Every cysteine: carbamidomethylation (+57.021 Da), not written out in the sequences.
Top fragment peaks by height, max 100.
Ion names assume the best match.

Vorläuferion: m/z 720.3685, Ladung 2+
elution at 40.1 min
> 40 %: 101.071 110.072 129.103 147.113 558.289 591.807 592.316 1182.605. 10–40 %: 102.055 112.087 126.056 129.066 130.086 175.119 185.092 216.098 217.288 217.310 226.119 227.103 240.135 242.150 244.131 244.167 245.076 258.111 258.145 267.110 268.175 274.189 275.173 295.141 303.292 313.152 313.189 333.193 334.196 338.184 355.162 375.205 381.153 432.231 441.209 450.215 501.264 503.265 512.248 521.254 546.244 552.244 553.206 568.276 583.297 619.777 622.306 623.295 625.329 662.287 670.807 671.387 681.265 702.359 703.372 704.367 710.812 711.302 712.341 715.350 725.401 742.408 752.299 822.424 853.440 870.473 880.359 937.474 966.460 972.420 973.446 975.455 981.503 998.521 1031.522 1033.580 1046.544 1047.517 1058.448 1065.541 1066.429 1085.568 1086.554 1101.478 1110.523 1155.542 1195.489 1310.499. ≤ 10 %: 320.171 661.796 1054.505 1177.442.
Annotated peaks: 102.055 imm E, 112.087 imm R-NH3, 129.103 y1-H2O+, 130.086 y1-NH3+, 147.113 y1+, 268.175 b2-NH3+, 375.205 y3+, 432.231 y4+, 503.265 y5+, 715.350 y7+, 725.401 b6+, 937.474 b8+, 1047.517 b10-H2O+, 1065.541 b10+, 1155.542 y11+
Rank 1: KRPDEVPDAGPMK [90%]
PTMs: none
Formula: C61H102N18O20S
Monoisotopic mass: 1438.7238 Da
Intensity explained: 17%
Backbone bonds with an ion: 6 of 12
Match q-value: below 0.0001
Organism: Homo sapiens

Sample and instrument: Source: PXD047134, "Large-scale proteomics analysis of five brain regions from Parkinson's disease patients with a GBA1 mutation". Sampled organism(s): Homo sapiens. Experimental condition: material: brain tissue; clinical group: idiopathic Parkinson's disease. Peptides were generated by digestion with trypsin. Instrument = Q Exactive HF; fragmentation = HCD.